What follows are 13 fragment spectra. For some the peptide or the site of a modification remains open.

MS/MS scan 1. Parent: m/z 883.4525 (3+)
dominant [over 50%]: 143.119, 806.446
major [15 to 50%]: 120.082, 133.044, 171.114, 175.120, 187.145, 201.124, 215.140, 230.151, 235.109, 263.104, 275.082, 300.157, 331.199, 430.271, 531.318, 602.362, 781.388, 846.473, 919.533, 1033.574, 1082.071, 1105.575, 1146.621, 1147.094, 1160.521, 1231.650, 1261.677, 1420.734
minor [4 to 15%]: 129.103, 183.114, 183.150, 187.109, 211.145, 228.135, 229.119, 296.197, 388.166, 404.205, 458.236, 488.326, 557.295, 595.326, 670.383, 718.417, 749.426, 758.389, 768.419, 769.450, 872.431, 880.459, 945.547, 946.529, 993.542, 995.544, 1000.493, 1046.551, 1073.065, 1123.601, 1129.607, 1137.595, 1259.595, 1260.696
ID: DFAPIIYTPTVGLVC(+57.02)QNYSGLYR isolated at M+1
Match confidence: strong
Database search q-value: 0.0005
Stretches of unproven order: D1-F2, A3-L13, S19-Y22
Marked peaks: 175.120 y1 +R, 595.326 y5, 758.389 y6 +Y, 872.431 y7 +N, 1000.493 y8 +Q, 1160.521 y9 +C(+57.02), 1259.595 y10 +V, 263.104 b2 +DF, 235.109 a2, 120.082 imm F, 133.044 imm C(cam)

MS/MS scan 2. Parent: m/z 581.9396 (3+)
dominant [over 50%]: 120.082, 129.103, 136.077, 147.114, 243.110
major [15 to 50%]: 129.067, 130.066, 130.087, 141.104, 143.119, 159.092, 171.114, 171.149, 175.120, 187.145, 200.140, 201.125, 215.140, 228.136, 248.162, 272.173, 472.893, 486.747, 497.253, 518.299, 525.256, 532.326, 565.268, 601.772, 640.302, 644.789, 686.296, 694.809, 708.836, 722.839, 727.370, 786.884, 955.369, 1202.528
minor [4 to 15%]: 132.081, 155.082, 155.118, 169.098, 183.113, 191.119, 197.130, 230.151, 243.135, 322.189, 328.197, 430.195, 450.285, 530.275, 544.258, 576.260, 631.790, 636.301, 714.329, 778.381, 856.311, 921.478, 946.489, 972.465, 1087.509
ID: GANLWDDGSTH(+57.02)DAVTK
Match confidence: moderate
Other candidates: GANLWDDGSTHD(+57.02)AVTK (very weak)
Positional isomers that this scan does not fully resolve.
Marked peaks under the best match: 147.114 y1 +K, 248.162 y2 +T, 727.370 y6, 486.747 y9++ +GST, 1087.509 y10 +D, 544.258 y10++, 1202.528 y11 +D, 601.772 y11++, 694.809 y12++ +W, 129.067 b2 +GA, 243.110 b3 +N, 129.103 y1-H2O, 130.087 y1-NH3, 230.151 y2-H2O, 201.125 y4-NH3++, 686.296 y12-NH3++, 525.256 b5-NH3, 576.260 precursor-NH3+++, 159.092 imm W

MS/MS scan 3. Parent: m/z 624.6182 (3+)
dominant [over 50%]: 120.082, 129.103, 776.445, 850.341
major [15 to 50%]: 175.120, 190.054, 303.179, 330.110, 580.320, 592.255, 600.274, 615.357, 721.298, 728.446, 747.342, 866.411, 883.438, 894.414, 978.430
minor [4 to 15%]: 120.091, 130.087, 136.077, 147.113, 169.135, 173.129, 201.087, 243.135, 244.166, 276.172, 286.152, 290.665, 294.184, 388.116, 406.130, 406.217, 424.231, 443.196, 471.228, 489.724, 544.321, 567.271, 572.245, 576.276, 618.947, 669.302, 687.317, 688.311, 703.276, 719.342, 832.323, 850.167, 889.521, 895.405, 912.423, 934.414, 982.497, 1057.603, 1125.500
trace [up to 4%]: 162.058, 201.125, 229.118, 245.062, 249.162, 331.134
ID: M(+15.99)D(-18.01)LLEFFKEEC(+57.02)EQR
Match confidence: moderate
Other candidates: M(+15.99)DLLE(-18.01)FFKEEC(+57.02)EQR (very weak)
Positional isomers that this scan does not fully resolve.
Marked peaks under the best match: 175.120 y1 +R, 303.179 y2 +Q, 592.255 y4 +C(+57.02)E, 721.298 y5 +E, 850.341 y6 +E, 978.430 y7 +K, 489.724 y7++, 1125.500 y8 +F, 245.062 b2 +M(+15.99)D(-18.01), 471.228 b4 +LL, 600.274 b5 +E, 747.342 b6 +F, 894.414 b7 +F, 576.276 b9++ +KE, 286.152 y2-NH3, 832.323 y6-H2O, 567.271 b9-H2O++, 866.411 a7, 618.947 precursor-NH3+++, 243.135 internal LE, 276.172 internal FK, 120.082 imm F

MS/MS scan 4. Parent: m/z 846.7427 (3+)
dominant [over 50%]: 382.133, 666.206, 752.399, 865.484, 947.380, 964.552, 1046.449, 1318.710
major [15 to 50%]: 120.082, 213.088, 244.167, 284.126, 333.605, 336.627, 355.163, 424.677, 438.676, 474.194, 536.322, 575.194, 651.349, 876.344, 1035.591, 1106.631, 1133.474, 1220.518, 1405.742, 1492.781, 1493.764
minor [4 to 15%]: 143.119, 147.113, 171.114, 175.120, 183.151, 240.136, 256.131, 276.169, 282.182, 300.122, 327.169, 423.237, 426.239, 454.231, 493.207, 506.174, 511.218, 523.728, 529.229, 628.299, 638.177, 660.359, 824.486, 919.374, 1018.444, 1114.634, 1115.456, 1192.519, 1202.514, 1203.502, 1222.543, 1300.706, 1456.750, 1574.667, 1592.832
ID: M(+15.99)D(-18.01)FNC(+57.02)PLAVSSPDAAVLTDIFTR
Match confidence: strong
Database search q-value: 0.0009
Stretches of unproven order: M1-N4, P6-L7, P12-D13
Marked peaks: 175.120 y1 +R, 276.169 y2 +T, 423.237 y3 +F, 536.322 y4 +I, 651.349 y5 +D, 752.399 y6 +T, 865.484 y7 +L, 964.552 y8 +V, 1035.591 y9 +A, 1106.631 y10 +A, 1318.710 y12 +PD, 1405.742 y13 +S, 1492.781 y14 +S, 506.174 b4, 666.206 b5 +C(+57.02), 876.344 b7 +PL, 947.380 b8 +A, 1046.449 b9 +V, 1133.474 b10 +S, 1220.518 b11 +S, 1574.667 b15, 1300.706 y12-H2O, 1202.514 b11-H2O, 1203.502 b11-NH3, 1192.519 a11, 143.119 internal AV-CO, 171.114 internal AV, 213.088 internal PD, 282.182 internal PLA, 284.126 internal PDA, 300.122 internal SPD, 355.163 internal PDAA, 454.231 internal PDAAV, 120.082 imm F

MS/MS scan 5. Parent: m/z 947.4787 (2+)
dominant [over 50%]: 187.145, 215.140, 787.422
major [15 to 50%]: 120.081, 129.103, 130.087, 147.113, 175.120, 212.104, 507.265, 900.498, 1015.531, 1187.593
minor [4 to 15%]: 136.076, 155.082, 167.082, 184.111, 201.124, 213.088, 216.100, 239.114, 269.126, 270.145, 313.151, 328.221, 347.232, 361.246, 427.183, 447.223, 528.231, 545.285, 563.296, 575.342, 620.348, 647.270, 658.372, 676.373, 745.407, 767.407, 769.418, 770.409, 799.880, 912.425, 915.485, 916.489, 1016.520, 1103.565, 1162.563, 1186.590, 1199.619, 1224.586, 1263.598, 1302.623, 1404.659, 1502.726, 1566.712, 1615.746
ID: TILSSETM(+15.99)DIPDS(+27.99)VTIK
Match confidence: strong
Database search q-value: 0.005
Stretches of unproven order: T1-I2, S4-E6, P11-D12, S13-V14, T15-I16
Marked peaks: 147.113 y1 +K, 361.246 y3 +TI, 575.342 y5 +S(+27.99)V, 787.422 y7 +PD, 900.498 y8 +I, 1015.531 y9 +D, 1162.563 y10 +M(+15.99), 1263.598 y11 +T, 1566.712 y14 +SSE, 215.140 b2 +TI, 328.221 b3 +L, 129.103 y1-H2O, 130.087 y1-NH3, 769.418 y7-H2O, 1199.619 y11-CH4SO, 1502.726 y14-CH4SO, 187.145 a2, 201.124 internal LS, 213.088 internal PD, 427.183 internal PDS(+27.99)V, 528.231 internal PDS(+27.99)VT

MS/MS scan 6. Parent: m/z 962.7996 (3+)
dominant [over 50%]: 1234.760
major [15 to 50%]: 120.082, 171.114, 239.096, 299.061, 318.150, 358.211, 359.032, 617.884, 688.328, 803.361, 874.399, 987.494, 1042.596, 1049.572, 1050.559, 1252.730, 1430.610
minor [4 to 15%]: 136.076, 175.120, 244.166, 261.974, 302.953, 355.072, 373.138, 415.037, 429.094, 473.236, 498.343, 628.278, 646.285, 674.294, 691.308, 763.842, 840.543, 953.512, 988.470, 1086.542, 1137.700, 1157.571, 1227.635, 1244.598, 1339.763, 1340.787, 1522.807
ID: FSSTDQLNSFSSEIVSAVLADGSAN(+0.98)GGPK
Match confidence: strong
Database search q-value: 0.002
Stretches of unproven order: F1-E13, I14-V15, V18-L19, G22-A24, P28-K29
Marked peaks: 244.166 y2 +PK, 358.211 y4 +GG, 473.236 y5 +N(+0.98), 688.328 y8 +GSA, 803.361 y9 +D, 874.399 y10 +A, 1086.542 y12 +VL, 1157.571 y13 +A, 1244.598 y14 +S, 1430.610 b13, 988.470 y21-H2O++, 120.082 imm F

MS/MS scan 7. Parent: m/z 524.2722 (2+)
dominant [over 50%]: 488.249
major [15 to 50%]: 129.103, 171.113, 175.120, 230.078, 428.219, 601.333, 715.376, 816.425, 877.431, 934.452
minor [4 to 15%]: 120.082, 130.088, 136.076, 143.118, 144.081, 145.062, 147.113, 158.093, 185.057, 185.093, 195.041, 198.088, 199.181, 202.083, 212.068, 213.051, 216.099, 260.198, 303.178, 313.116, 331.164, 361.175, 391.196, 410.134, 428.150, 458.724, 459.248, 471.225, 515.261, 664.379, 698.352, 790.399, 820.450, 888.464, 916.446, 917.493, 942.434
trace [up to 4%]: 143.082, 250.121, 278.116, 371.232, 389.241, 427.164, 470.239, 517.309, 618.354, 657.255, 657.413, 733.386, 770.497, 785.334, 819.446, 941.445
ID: IGSGS(+27.99)TQEIK
Match confidence: strong
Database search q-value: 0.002
Stretches of unproven order: G4-S5, T6-Q7
Marked peaks: 147.113 y1 +K, 260.198 y2 +I, 389.241 y3 +E, 618.354 y5 +TQ, 790.399 y7 +GS(+27.99), 877.431 y8 +S, 934.452 y9 +G, 171.113 b2 +IG, 129.103 y1-H2O, 130.088 y1-NH3, 371.232 y3-H2O, 916.446 y9-H2O, 458.724 y9-H2O++, 143.118 a2, 515.261 precursor-H2O++, 202.083 internal GSG

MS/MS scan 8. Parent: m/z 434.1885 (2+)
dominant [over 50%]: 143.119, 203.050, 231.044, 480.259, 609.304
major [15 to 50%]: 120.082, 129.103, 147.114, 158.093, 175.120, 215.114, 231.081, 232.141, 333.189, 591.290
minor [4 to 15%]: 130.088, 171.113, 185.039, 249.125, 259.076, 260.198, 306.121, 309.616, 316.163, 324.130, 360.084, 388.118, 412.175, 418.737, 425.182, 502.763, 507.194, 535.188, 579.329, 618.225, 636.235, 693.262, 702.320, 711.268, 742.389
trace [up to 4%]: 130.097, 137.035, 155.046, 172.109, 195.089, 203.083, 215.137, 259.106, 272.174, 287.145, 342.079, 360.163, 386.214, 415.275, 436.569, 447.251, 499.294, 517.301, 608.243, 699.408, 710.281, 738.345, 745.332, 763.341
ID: M(+15.99)E(-18.01)EFTGR
Match confidence: strong
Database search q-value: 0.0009
Stretches of unproven order: M1-E2
Marked peaks: 175.120 y1 +R, 232.141 y2 +G, 333.189 y3 +T, 480.259 y4 +F, 609.304 y5 +E, 259.076 b2 +M(+15.99)E(-18.01), 388.118 b3 +E, 535.188 b4 +F, 636.235 b5 +T, 693.262 b6 +G, 158.093 y1-NH3, 215.114 y2-NH3, 316.163 y3-NH3, 591.290 y5-H2O, 702.320 y6-H2O, 618.225 b5-H2O, 231.081 a2, 507.194 a4, 608.243 a5, 425.182 precursor-H2O++, 249.125 internal FT, 120.082 imm F

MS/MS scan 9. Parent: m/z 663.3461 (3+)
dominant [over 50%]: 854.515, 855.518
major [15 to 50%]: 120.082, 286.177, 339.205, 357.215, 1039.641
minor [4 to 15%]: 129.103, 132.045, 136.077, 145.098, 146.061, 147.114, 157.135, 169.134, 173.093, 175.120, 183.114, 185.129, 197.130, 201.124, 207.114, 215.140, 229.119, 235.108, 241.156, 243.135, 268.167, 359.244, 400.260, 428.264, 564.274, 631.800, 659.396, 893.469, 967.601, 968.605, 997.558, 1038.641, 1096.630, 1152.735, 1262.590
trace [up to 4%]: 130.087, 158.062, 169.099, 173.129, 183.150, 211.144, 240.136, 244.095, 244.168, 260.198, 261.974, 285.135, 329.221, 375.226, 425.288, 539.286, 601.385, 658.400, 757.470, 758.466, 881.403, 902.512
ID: LELASVIPFHFVC(+57.02)AC(+57.02)PK
Match confidence: weak
Marked peaks: 147.114 y1 +K, 244.168 y2 +P, 881.403 y7, 1262.590 y10 +PFH, 631.800 y10++, 243.135 b2 +LE, 129.103 y1-H2O, 130.087 y1-NH3, 215.140 a2, 120.082 imm F

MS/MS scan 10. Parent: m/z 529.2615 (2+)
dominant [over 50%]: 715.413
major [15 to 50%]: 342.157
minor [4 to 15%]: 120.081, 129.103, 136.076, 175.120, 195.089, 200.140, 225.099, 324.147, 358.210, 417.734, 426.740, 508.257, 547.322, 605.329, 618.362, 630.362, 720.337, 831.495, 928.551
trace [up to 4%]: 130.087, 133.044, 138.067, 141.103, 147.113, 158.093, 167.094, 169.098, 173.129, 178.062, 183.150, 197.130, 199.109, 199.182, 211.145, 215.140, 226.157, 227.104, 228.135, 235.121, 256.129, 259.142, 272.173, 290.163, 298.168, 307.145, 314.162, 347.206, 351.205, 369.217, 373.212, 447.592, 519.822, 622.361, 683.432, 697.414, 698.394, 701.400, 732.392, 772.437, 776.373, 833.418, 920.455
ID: HSLPDGLM(+31.99)R
Match confidence: weak
Marked peaks: 175.120 y1 +R, 508.257 y4 +GLM(+31.99), 720.337 y6 +PD, 833.418 y7 +L, 920.455 y8 +S, 225.099 b2 +HS, 158.093 y1-NH3

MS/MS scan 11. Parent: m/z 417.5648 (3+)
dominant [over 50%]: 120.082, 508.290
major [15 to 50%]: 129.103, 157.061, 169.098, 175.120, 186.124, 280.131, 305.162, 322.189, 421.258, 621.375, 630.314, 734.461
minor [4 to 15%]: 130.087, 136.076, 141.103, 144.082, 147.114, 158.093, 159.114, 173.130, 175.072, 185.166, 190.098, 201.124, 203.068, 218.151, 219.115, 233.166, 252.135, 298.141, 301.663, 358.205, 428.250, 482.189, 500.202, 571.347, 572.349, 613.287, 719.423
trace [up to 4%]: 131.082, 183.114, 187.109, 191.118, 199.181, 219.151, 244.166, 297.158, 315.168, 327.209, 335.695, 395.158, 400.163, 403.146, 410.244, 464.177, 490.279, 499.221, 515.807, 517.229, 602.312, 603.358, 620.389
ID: SDEK(+57.02)LLSVFR
Match confidence: weak
Other candidates: (+57.02)-SDEKLLSVFR (very weak); SDE(+57.02)KLLSVFR (very weak)
Positional isomers that this scan does not fully resolve.
Marked peaks under the best match: 175.120 y1 +R, 322.189 y2 +F, 421.258 y3 +V, 508.290 y4 +S, 621.375 y5 +L, 734.461 y6 +L, 203.068 b2 +SD, 517.229 b4 +EK(+57.02), 630.314 b5 +L, 158.093 y1-NH3, 305.162 y2-NH3, 490.279 y4-H2O, 515.807 y8-H2O++, 499.221 b4-H2O, 500.202 b4-NH3, 613.287 b5-NH3, 175.072 a2, 159.114 internal SV-CO, 169.098 internal SV-H2O, 173.130 internal LS-CO, 183.114 internal LS-H2O, 187.109 internal SV, 201.124 internal LS, 297.158 internal EK(+57.02)-H2O, 315.168 internal EK(+57.02), 410.244 internal EK(+57.02)L-H2O, 428.250 internal EK(+57.02)L, 120.082 imm F

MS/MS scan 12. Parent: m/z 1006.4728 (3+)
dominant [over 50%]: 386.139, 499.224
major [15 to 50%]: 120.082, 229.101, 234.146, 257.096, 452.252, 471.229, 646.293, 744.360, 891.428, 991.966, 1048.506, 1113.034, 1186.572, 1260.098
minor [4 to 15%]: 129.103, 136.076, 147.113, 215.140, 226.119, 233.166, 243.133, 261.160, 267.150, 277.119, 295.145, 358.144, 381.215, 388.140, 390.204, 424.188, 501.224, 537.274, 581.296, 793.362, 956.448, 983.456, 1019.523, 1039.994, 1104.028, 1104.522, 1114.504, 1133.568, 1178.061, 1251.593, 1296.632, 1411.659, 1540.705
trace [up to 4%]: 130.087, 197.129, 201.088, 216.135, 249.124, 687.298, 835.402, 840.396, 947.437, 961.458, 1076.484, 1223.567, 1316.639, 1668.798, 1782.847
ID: C(+39.99)LELFFEIAENKEDYNKFYEAFSK
Match confidence: moderate
Marked peaks: 147.113 y1 +K, 234.146 y2 +S, 381.215 y3 +F, 452.252 y4 +A, 581.296 y5 +E, 744.360 y6 +Y, 891.428 y7 +F, 1019.523 y8 +K, 1133.568 y9 +N, 1296.632 y10 +Y, 1411.659 y11 +D, 1540.705 y12 +E, 1668.798 y13 +K, 1782.847 y14 +N, 956.448 y15++ +E, 991.966 y16++ +A, 1048.506 y17++ +I, 1113.034 y18++ +E, 1186.572 y19++ +F, 1260.098 y20++ +F, 1316.639 y21++ +L, 257.096 b2 +C(+39.99)L, 386.139 b3 +E, 499.224 b4 +L, 646.293 b5 +F, 793.362 b6 +F, 129.103 y1-H2O, 130.087 y1-NH3, 216.135 y2-H2O, 947.437 y15-H2O++, 983.456 y16-NH3++, 1039.994 y17-NH3++, 1104.028 y18-H2O++, 1104.522 y18-NH3++, 1251.593 y20-NH3++, 229.101 a2, 358.144 a3, 471.229 a4, 201.088 internal AE, 215.140 internal LE-CO, 233.166 internal LF-CO, 243.133 internal LE, 249.124 internal FE-CO, 261.160 internal LF, 267.150 internal FF-CO, 277.119 internal FE, 295.145 internal FF, 390.204 internal ELF, 424.188 internal FFE, 537.274 internal ELFF, 120.082 imm F, 136.076 imm Y

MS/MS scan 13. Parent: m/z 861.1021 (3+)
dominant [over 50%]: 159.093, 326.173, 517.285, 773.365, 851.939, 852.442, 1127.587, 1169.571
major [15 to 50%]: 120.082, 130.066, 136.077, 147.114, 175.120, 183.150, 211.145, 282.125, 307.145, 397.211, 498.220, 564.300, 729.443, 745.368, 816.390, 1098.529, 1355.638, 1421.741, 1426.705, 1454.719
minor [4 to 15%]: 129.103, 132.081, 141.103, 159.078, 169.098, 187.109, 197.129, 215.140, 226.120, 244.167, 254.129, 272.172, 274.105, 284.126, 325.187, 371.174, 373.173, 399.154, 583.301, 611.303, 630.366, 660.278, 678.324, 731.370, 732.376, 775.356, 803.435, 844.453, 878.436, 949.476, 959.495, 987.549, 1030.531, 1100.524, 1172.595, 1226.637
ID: R(+14.02)C(+57.02)EEAIPLDAWVPADDVLPLC(+57.02)K
Match confidence: weak
Other candidates: RC(+57.02)EE(+14.02)AIPLDAWVPADDVLPLC(+57.02)K (very weak); RC(+57.02)E(+14.02)EAIPLDAWVPADDVLPLC(+57.02)K (very weak)
Positional isomers that this scan does not fully resolve.
Marked peaks under the best match: 147.114 y1 +K, 307.145 y2 +C(+57.02), 517.285 y4 +PL, 630.366 y5 +L, 729.443 y6 +V, 844.453 y7 +D, 959.495 y8 +D, 1030.531 y9 +A, 1127.587 y10 +P, 564.300 y10++, 1226.637 y11 +V, 660.278 b5, 773.365 b6 +I, 1098.529 b9 +PLD, 1169.571 b10 +A, 1355.638 b11 +W, 678.324 b11++, 1454.719 b12 +V, 129.103 y1-H2O, 745.368 a6, 141.103 internal PA-CO, 169.098 internal PA, 183.150 internal IP-CO, 197.129 internal VP, 211.145 internal IP, 284.126 internal PAD, 326.173 internal PLD, 371.174 internal PLC(+57.02), 397.211 internal PLDA, 399.154 internal PADD, 498.220 internal PADDV, 611.303 internal PADDVL, 159.093 imm W

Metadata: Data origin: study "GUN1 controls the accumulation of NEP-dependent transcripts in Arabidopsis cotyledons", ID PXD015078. The sample under study is from Arabidopsis thaliana. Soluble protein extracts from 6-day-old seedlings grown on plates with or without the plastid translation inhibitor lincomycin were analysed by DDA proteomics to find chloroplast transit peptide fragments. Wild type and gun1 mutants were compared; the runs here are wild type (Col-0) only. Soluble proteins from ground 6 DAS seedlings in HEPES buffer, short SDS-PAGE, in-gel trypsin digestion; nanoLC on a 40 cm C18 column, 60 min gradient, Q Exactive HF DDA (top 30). The protein sample was treated with trypsin for digestion.